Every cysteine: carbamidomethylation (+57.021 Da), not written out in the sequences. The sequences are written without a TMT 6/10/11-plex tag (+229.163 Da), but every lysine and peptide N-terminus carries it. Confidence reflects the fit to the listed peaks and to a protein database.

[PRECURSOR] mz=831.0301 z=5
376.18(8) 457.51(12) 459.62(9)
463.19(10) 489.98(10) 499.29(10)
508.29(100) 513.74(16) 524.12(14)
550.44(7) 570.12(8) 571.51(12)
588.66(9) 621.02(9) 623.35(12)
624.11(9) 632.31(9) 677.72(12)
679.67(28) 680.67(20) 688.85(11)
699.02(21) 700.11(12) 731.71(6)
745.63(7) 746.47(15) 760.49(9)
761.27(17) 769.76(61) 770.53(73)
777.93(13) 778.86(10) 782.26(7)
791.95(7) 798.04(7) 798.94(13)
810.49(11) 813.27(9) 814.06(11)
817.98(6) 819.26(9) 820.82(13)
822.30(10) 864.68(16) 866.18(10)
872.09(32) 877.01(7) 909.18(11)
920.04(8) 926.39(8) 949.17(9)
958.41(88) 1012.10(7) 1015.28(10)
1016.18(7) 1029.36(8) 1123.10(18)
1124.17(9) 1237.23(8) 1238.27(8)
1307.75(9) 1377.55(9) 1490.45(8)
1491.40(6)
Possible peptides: {"EIDLESIFSLNPDLVPDEDIEPSPELPPPSSSSK": "90%"}
Elemental formula: C179[13C]8H294N38[15N]2O65; Matched intensity: 28%; Backbone bonds with an ion: 6 of 33; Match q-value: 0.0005; Source protein: Kinesin-like protein KIF2A (Kif2a, P28740); Neutral mass: 4150.114 Da
Peak labels:
376.18(8) [y1] 457.51(12) [unknown] 459.62(9) [unknown]
463.19(10) [y2] 489.98(10) [unknown] 499.29(10) [unknown]
508.29(100) [y8 2+] 513.74(16) [unknown] 524.12(14) [unknown]
550.44(7) [y3] 570.12(8) [unknown] 571.51(12) [unknown]
588.66(9) [unknown] 621.02(9) [unknown] 623.35(12) [unknown]
624.11(9) [unknown] 632.31(9) [unknown] 677.72(12) [unknown]
679.67(28) [unknown] 680.67(20) [unknown] 688.85(11) [unknown]
699.02(21) [unknown] 700.11(12) [unknown] 731.71(6) [unknown]
745.63(7) [unknown] 746.47(15) [unknown] 760.49(9) [unknown]
761.27(17) [unknown] 769.76(61) [y13 2+] 770.53(73) [unknown]
777.93(13) [unknown] 778.86(10) [unknown] 782.26(7) [unknown]
791.95(7) [unknown] 798.04(7) [unknown] 798.94(13) [unknown]
810.49(11) [unknown] 813.27(9) [unknown] 814.06(11) [unknown]
817.98(6) [unknown] 819.26(9) [unknown] 820.82(13) [unknown]
822.30(10) [unknown] 864.68(16) [unknown] 866.18(10) [unknown]
872.09(32) [unknown] 877.01(7) [unknown] 909.18(11) [unknown]
920.04(8) [unknown] 926.39(8) [unknown] 949.17(9) [unknown]
958.41(88) [b15 2+] 1012.10(7) [unknown] 1015.28(10) [unknown]
1016.18(7) [unknown] 1029.36(8) [unknown] 1123.10(18) [unknown]
1124.17(9) [unknown] 1237.23(8) [unknown] 1238.27(8) [unknown]
1307.75(9) [unknown] 1377.55(9) [unknown] 1490.45(8) [unknown]
1491.40(6) [unknown]

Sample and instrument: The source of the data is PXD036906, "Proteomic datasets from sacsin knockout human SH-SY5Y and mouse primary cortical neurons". The sample was taken from Mus musculus. Digested with trypsin. Fragmentation method: CID. Fragments were measured at unit resolution, so match them within 0.5 m/z.